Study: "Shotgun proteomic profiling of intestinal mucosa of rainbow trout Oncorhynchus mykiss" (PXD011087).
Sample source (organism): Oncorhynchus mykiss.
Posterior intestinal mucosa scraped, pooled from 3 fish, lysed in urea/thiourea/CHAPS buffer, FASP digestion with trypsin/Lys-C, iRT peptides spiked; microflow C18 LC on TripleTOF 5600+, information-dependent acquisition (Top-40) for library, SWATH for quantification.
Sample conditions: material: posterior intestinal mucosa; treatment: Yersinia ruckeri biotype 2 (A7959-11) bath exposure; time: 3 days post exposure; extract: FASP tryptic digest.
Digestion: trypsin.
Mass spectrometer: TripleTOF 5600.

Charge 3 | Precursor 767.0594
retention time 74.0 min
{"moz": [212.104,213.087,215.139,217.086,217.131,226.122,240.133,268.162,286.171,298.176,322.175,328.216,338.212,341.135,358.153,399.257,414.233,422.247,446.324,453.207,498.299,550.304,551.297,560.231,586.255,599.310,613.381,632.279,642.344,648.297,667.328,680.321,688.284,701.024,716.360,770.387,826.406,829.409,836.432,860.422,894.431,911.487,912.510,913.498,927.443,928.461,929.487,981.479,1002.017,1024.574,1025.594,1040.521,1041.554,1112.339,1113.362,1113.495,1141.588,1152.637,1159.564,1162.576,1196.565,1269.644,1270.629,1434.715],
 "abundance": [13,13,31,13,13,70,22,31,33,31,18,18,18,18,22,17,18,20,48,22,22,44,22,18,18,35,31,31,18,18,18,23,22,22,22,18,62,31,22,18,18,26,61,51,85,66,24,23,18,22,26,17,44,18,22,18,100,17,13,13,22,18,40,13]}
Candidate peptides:
1. ALTIQDPQYQTLTFEEVFR, probability 99%
Modified residues: none; Theoretical neutral mass: 2298.1532 Da; Error: +1.4 ppm; Intensity explained: 26%; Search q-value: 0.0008; Measured neutral mass: 2298.156 Da
Fragment ions: 1141.588 is y9; 927.443 is y7; 826.406 is y6; 550.304 is y4; 286.171 is b3; 268.162 is b3-H2O; 829.409 is y13++; 642.344 is b6; 1269.644 is y10; 399.257 is b4; 1040.521 is y8